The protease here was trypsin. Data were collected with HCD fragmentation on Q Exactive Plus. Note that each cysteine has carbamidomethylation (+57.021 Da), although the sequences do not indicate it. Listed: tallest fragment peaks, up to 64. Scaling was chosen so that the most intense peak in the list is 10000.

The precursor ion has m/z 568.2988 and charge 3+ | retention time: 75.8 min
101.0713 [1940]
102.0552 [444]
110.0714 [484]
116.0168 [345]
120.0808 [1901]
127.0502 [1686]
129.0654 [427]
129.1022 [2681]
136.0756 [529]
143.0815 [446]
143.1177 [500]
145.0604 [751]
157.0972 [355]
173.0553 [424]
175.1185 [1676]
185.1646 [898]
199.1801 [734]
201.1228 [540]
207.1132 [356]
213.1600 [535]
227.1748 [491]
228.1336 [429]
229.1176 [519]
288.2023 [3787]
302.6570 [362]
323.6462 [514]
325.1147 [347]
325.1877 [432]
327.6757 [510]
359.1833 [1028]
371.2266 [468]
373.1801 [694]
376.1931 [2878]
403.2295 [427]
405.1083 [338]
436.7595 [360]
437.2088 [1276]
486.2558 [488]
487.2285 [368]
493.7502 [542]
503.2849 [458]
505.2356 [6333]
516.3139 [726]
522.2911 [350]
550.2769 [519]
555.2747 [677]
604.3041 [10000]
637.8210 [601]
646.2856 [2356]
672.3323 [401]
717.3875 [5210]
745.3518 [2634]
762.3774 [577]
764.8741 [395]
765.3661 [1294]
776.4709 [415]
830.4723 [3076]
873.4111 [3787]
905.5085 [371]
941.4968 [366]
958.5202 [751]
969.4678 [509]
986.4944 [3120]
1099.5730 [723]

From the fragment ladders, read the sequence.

The precursor, m/z 568.2988 with charge state 3+, has neutral mass 1701.875 Da.

y ions in order from the C-terminus, measured from water plus a proton (19.018):
y1 175.1185: +156.1007 = R
y3 376.1931: +201.0746 = a gap that could be N + S
y4 505.2356: +129.0425 = E
y5 604.3041: +99.0685 = V
y6 717.3875: +113.0834 = L/I
y7 830.4723: +113.0848 = L/I
y8 958.5202: +128.0479 = Q
Step from the last y ion to MH+: 744.36 = an unresolved gap

b ions read from the N-terminal end; the starting point is a proton (1.007):
b(n) 371.2266: +370.2193 = an unresolved gap
b(n) 486.2558: +115.0292 = D
b(n) 646.2856: +160.0298 = C(+57.02)
b(n) 745.3518: +99.0662 = V
b(n) 873.4111: +128.0593 = Q
b(n) 986.4944: +113.0833 = L/I
b(n) 1099.5730: +113.0786 = L/I

That gives <370.2193>DCVQLLVE<201.0746>R; these steps do not settle the rest. L is written for L/I.

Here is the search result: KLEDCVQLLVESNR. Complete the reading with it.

KLE accounts for the 370.2193 gap (calc. 370.222).
SN accounts for the 201.0746 gap (calc. 201.075).
Its calculated mass is 1701.872 Da, and the precursor gives 1701.875.

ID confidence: 0.99
Peak annotations: Q immonium at 101.0713 | E immonium at 102.0552 | y1 at 175.1185 | internal LV-CO at 185.1646 | internal LL-CO at 199.1801 | internal VE-CO at 201.1228 | internal LV at 213.1600 | internal LL at 227.1748 | internal VQ at 228.1336 | internal VE at 229.1176 | y5++ at 302.6570 | b5++ at 323.6462 | b3 at 371.2266 | b6++ at 373.1801 | y3 at 376.1931 | internal EDC at 405.1083 | b7++ at 437.2088 | b4 at 486.2558 | y4-H2O at 487.2285 | b8++ at 493.7502 | y4 at 505.2356 | y5 at 604.3041 | b5 at 646.2856 | y6 at 717.3875 | b6 at 745.3518 | y7 at 830.4723 | b7 at 873.4111 | y8-NH3 at 941.4968 | y8 at 958.5202 | b8-NH3 at 969.4678 | b8 at 986.4944 | b9 at 1099.5730